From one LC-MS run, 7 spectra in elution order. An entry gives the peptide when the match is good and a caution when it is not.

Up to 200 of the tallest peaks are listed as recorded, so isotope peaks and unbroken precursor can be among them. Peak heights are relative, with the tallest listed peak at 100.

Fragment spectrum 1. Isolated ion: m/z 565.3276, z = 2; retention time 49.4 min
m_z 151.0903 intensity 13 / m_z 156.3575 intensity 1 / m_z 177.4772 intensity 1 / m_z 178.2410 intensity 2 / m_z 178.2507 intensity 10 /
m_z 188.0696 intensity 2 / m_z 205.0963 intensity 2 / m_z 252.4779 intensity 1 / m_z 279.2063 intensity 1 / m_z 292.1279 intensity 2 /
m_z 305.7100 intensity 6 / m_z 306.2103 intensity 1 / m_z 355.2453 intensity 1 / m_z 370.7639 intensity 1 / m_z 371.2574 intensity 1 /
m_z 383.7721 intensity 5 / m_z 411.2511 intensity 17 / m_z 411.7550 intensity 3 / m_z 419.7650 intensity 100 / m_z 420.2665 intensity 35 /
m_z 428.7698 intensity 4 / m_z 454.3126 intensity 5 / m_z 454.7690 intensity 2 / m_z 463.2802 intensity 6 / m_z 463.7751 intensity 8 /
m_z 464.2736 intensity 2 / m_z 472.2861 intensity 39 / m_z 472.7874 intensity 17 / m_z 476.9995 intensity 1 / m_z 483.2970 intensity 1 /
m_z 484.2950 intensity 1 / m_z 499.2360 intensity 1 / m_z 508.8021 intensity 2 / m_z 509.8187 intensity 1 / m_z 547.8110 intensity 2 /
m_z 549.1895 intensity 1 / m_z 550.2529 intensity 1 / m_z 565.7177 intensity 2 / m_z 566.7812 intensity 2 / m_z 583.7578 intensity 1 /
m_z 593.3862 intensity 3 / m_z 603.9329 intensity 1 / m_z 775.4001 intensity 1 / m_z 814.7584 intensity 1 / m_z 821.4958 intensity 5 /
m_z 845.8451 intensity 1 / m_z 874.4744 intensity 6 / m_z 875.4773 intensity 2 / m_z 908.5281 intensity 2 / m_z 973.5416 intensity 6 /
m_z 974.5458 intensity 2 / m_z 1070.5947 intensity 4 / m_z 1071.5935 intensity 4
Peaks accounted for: y(1) at 205.0963, y(2) at 292.1279, y(6) at 775.4001, y(7) at 874.4744, y(8) at 973.5416, b(3) at 355.2453, b(4) at 454.3126, b(5)++ at 305.7100, b(7)++ at 419.7650, b(8)++ at 463.2802, b(5)-NH3 at 593.3862, b(7)-NH3 at 821.4958, b(7)-NH3++ at 411.2511, b(8)-NH3 at 908.5281, b(8)-NH3++ at 454.7690, b(5)++ 13C at 306.2103, b(7)-NH3++ 13C at 411.7550, b(7)++ 13C at 420.2665, y(7) 13C at 875.4773, y(8) 13C at 974.5458
Peptide matches:
- RVVVRIDSW (confidence 99%)

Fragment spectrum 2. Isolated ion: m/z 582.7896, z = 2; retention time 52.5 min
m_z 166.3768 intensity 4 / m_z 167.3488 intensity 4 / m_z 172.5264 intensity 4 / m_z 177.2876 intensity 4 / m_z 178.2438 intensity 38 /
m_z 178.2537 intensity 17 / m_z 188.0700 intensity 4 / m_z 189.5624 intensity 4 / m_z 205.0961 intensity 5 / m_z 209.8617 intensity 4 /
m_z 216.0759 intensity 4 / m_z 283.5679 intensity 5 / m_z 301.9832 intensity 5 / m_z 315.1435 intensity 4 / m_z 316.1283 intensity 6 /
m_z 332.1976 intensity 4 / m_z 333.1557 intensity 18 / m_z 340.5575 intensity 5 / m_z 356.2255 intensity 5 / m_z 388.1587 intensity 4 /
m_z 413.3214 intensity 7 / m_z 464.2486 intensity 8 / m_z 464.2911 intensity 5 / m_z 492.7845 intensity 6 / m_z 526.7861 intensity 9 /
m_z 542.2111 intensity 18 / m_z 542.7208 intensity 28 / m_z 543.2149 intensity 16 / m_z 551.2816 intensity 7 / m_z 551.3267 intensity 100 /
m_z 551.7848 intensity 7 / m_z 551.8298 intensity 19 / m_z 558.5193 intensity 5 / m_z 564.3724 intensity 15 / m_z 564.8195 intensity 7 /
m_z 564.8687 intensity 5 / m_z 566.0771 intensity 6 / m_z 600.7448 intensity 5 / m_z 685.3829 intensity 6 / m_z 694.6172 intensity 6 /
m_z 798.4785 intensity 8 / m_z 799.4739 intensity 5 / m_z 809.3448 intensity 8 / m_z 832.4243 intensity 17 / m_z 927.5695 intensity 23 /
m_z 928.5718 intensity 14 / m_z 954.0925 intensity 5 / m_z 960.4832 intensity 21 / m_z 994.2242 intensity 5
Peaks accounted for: y(1) at 205.0961, y(2) at 333.1557, y(6) at 809.3448, b(3) at 356.2255, b(6) at 685.3829, b(7) at 832.4243, b(8) at 960.4832, y(2)-H2O at 315.1435, y(2)-NH3 at 316.1283
Peptide matches:
- KVQDITM[Oxidation]QW (confidence 99%)

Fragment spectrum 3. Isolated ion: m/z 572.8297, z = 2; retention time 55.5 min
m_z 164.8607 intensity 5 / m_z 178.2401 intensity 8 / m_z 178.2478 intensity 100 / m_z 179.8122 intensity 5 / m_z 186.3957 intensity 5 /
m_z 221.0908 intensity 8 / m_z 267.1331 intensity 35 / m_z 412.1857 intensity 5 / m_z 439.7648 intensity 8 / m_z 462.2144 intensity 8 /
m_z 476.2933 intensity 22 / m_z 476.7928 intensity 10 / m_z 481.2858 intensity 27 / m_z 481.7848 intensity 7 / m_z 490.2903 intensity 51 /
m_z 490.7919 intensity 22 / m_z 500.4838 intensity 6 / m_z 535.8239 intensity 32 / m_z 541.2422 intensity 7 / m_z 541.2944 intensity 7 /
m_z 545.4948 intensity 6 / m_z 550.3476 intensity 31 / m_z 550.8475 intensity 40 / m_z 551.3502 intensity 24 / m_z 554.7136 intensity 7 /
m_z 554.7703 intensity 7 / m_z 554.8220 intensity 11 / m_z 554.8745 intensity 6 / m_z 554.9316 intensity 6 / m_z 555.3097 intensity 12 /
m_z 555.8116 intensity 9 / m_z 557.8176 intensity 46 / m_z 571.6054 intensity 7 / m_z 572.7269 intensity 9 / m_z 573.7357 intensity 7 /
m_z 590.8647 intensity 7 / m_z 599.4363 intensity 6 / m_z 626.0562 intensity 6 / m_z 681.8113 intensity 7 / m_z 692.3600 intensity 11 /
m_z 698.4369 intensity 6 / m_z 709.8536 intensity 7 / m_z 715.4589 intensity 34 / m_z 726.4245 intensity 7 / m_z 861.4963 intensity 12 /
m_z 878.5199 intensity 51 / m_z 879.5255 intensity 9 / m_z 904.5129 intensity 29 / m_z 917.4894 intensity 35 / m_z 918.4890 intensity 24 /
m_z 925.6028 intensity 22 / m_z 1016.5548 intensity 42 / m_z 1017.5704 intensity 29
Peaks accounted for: y(2) at 267.1331, y(7) at 917.4894, y(8) at 1016.5548, b(6) at 715.4589, b(7) at 878.5199, b(7)++ at 439.7648, b(8)++ at 490.2903, y(3)-H2O at 412.1857, b(6)-NH3 at 698.4369, b(7)-NH3 at 861.4963, b(8)-H2O++ at 481.2858, b(8)-H2O++ 13C at 481.7848, b(8)++ 13C at 490.7919, b(7) 13C at 879.5255, y(7) 13C at 918.4890
Peptide matches:
- KVFRALYTF (confidence 99%)

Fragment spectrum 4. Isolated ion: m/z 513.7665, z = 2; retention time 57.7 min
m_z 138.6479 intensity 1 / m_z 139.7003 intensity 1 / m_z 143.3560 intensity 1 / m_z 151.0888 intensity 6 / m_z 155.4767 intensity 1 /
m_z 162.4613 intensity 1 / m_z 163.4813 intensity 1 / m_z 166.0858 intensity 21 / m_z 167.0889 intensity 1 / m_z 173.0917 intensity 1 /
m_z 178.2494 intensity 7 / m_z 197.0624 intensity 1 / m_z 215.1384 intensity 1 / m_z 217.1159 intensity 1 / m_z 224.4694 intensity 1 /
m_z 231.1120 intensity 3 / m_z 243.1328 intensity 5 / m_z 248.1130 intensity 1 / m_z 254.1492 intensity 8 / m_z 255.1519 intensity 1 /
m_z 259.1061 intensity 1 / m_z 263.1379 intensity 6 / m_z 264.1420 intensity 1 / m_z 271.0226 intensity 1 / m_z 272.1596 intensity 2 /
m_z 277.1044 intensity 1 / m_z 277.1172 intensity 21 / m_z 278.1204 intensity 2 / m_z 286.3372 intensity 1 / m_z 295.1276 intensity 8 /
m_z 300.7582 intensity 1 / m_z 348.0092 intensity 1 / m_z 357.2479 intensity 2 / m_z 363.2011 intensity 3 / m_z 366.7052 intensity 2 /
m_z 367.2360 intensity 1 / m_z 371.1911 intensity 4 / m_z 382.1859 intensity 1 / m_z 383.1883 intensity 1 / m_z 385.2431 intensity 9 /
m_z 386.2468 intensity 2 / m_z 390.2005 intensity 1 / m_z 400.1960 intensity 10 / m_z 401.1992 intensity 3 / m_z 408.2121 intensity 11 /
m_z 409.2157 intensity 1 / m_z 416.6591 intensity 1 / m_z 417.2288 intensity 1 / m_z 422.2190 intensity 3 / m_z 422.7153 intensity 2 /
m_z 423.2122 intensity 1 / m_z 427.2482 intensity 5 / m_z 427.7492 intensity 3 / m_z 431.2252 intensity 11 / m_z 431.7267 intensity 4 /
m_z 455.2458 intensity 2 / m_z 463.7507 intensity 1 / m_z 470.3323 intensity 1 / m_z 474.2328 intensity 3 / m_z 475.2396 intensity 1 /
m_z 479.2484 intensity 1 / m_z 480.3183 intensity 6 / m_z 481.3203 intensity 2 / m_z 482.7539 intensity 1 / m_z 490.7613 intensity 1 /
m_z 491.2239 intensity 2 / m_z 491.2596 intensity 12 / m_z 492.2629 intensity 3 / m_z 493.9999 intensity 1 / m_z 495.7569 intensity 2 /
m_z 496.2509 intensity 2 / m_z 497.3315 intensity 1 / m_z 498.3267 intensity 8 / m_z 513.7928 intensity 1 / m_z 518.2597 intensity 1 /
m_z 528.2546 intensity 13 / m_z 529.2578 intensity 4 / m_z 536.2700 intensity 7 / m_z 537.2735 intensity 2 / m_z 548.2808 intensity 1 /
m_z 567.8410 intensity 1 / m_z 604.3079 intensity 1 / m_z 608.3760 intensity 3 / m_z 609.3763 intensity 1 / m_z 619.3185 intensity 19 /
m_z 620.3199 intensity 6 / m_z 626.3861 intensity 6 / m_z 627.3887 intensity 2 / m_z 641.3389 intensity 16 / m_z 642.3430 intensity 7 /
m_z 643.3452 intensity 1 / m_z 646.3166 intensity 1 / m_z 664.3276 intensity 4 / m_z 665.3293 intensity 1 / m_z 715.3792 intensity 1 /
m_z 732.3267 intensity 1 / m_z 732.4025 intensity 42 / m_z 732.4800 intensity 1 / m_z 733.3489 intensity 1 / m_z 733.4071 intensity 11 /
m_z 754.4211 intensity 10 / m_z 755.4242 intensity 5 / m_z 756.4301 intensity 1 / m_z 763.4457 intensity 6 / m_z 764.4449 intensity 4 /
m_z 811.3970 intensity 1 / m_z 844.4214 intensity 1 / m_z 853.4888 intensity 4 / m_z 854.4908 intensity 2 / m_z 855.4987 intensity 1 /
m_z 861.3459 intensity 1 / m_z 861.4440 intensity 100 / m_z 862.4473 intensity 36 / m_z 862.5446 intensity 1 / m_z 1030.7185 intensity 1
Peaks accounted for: y(1) at 166.0858, y(2) at 295.1276, y(3) at 408.2121, y(4) at 479.2484, y(5) at 536.2700, y(6) at 664.3276, y(7) at 811.3970, b(3) at 363.2011, b(4) at 491.2596, b(5) at 548.2808, b(6) at 619.3185, b(7) at 732.4025, b(7)++ at 366.7052, b(8) at 861.4440, b(8)++ at 431.2252, y(2)-H2O at 277.1172, y(3)-H2O at 390.2005, y(5)-H2O at 518.2597, y(6)-H2O at 646.3166, b(4)-NH3 at 474.2328, b(7)-NH3 at 715.3792, b(8)-NH3 at 844.4214, b(8)-H2O++ at 422.2190, b(8)-NH3++ at 422.7153, internal-LE-CO at 215.1384, internal-LE at 243.1328, internal-GALE at 371.1911, y(1) 13C at 167.0889, y(2)-H2O 13C at 278.1204, y(3) 13C at 409.2157, b(8)++ 13C at 431.7267, b(4)-NH3 13C at 475.2396, b(4) 13C at 492.2629, y(5) 13C at 537.2735, b(6) 13C at 620.3199, y(6) 13C at 665.3293, b(7) 13C at 733.4071, b(8) 13C at 862.4473
Peptide matches:
- KSFQGALEF (confidence 99%)

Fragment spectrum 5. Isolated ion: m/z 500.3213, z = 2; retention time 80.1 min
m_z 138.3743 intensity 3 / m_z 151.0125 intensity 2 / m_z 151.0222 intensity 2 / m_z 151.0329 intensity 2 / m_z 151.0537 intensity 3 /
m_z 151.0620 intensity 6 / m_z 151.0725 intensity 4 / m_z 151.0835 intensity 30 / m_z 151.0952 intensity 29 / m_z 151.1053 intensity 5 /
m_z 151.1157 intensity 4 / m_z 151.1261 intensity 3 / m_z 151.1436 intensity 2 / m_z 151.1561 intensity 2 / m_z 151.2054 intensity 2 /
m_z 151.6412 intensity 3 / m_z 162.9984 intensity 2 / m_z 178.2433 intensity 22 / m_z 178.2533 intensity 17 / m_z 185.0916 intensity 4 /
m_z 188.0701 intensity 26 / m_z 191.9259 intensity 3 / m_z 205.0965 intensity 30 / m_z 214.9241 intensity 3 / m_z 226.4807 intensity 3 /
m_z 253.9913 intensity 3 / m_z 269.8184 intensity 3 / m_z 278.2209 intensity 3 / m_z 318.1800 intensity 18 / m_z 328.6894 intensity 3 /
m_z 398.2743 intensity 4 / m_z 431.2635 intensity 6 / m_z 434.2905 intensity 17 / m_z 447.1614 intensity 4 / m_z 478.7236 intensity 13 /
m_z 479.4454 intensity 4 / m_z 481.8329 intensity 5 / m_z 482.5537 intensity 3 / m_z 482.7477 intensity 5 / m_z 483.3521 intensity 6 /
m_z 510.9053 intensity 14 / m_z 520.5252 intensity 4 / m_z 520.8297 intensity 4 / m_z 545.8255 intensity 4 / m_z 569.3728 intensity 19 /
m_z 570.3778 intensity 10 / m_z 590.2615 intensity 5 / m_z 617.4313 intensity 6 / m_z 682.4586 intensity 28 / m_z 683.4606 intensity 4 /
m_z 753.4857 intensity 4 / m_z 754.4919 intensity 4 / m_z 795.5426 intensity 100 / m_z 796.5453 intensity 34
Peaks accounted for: y(1) at 205.0965, y(2) at 318.1800, y(3) at 431.2635, b(5) at 569.3728, b(6) at 682.4586, b(7) at 795.5426, b(7)++ at 398.2743, b(5) 13C at 570.3778, b(6) 13C at 683.4606, b(7) 13C at 796.5453
Peptide matches:
- VTRIVLLW (confidence 90%)

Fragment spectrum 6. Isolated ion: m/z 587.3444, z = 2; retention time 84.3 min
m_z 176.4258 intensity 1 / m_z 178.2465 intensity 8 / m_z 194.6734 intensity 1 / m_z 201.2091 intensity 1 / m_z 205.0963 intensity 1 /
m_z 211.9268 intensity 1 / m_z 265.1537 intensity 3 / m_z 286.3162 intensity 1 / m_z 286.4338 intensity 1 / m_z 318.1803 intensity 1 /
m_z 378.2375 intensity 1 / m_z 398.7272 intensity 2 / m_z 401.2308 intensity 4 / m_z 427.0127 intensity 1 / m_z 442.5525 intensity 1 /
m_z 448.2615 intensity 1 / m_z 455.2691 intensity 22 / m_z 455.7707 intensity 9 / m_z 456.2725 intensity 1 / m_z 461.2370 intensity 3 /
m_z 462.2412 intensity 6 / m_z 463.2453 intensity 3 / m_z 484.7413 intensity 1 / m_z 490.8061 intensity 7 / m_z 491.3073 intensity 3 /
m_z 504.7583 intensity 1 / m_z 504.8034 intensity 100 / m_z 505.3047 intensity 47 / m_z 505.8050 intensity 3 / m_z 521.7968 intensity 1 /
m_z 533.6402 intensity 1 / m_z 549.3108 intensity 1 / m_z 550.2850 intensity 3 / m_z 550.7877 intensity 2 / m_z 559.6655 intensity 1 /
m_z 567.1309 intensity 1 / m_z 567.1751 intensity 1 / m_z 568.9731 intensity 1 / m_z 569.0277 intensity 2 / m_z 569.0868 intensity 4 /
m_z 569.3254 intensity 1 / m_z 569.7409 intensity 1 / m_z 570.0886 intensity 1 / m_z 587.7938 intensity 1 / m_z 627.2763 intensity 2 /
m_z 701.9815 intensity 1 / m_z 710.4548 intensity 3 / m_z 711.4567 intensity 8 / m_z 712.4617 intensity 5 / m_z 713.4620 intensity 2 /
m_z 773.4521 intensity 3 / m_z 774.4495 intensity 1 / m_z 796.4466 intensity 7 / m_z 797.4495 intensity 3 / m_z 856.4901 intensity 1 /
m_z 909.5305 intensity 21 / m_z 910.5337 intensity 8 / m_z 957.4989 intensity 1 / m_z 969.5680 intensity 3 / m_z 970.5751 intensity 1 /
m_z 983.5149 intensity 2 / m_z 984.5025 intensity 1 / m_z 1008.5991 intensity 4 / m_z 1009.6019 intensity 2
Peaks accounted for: y(2) at 265.1537, y(3) at 378.2375, y(8) at 773.4521, b(3) at 401.2308, b(5) at 569.3254, b(8) at 796.4466, b(8)++ at 398.7272, b(9) at 909.5305, b(9)++ at 455.2691, b(10) at 1008.5991, b(10)++ at 504.8034, b(9)++ 13C at 455.7707, b(9)++ 13C2 at 456.2725, b(10)++ 13C at 505.3047, b(10)++ 13C2 at 505.8050, y(8) 13C at 774.4495, b(8) 13C at 797.4495, b(9) 13C at 910.5337, b(10) 13C at 1009.6019
Peptide matches:
- RMLPAGGILVF (confidence 90%)

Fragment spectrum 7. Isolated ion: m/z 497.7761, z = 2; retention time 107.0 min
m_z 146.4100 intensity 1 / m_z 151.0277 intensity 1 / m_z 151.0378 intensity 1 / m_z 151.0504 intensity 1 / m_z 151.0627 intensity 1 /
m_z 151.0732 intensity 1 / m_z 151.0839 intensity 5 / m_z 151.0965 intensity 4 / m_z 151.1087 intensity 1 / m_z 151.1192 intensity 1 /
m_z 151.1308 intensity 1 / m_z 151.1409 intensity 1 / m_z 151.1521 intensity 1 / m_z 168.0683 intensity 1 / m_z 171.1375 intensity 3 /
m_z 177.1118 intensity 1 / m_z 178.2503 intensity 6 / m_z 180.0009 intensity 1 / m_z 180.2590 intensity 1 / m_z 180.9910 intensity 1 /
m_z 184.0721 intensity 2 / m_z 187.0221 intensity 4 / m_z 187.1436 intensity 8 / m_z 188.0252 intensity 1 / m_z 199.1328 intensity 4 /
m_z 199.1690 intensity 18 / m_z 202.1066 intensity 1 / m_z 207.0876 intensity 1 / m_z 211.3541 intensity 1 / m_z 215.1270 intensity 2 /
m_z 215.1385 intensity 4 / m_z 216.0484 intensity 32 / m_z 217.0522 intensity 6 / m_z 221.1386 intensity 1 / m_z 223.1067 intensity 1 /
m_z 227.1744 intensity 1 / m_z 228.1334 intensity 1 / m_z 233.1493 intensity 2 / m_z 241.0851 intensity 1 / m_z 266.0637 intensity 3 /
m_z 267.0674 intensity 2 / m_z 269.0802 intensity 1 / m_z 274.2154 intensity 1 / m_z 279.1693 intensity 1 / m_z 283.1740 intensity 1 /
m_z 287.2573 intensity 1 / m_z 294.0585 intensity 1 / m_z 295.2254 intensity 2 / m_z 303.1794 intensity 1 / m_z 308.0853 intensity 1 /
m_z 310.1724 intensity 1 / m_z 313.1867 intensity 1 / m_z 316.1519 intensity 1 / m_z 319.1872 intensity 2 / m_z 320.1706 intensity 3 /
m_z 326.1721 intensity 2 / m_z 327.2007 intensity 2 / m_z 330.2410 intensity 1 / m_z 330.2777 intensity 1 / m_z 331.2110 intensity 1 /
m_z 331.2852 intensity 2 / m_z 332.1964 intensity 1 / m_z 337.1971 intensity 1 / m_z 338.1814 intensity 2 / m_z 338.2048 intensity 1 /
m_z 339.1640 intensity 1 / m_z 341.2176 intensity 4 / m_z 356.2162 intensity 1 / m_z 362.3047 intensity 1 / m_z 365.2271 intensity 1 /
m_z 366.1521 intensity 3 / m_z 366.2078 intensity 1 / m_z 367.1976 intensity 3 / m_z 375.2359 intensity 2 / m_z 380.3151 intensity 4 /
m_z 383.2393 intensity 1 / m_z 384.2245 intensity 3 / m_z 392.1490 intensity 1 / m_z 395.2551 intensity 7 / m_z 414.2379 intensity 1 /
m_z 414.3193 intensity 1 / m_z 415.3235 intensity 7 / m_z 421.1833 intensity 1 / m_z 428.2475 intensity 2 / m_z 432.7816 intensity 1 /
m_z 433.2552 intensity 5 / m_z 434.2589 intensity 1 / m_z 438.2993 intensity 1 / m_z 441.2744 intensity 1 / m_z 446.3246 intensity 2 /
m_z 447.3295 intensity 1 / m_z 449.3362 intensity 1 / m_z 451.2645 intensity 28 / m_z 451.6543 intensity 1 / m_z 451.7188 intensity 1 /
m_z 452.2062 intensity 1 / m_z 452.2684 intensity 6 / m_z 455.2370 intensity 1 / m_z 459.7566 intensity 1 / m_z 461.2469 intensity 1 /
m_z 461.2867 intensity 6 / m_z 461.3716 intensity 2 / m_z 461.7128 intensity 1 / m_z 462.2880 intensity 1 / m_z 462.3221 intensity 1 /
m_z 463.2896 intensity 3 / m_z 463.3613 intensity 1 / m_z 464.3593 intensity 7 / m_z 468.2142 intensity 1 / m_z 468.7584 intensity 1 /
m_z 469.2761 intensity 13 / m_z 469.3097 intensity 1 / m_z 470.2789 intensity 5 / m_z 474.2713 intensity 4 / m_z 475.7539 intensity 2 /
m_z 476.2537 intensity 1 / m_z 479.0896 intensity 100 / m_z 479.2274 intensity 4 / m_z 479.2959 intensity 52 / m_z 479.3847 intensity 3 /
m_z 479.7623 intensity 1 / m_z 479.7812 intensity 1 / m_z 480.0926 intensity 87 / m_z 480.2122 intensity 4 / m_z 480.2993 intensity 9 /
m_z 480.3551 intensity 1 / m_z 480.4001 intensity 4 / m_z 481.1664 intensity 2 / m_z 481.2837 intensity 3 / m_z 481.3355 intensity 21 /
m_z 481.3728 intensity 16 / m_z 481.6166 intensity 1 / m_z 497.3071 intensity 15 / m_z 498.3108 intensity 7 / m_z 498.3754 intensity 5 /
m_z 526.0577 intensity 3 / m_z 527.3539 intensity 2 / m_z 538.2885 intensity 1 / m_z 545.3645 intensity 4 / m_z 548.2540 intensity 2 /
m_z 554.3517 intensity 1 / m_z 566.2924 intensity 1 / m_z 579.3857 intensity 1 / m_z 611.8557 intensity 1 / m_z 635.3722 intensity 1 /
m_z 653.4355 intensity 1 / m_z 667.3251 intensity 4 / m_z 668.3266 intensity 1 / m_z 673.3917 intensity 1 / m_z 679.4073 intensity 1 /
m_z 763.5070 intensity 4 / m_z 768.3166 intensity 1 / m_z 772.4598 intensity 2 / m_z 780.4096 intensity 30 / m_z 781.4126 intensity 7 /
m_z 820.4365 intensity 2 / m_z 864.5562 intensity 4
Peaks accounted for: y(2) at 279.1693, y(3) at 366.2078, y(5) at 566.2924, y(6) at 667.3251, y(7) at 780.4096, b(2) at 215.1385, a(2) at 187.1436, y(6) 13C at 668.3266, y(7) 13C at 781.4126
Peptide matches:
- TIITAESIF (confidence 55%)

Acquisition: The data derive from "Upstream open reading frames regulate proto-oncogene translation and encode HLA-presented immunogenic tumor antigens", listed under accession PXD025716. The sample was obtained from Homo sapiens. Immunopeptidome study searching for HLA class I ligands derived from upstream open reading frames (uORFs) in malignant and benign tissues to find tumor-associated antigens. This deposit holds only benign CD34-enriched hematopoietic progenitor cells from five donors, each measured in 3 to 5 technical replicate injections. Sample preparation did not include digestion with a protease. The peptide ions were fragmented by CID.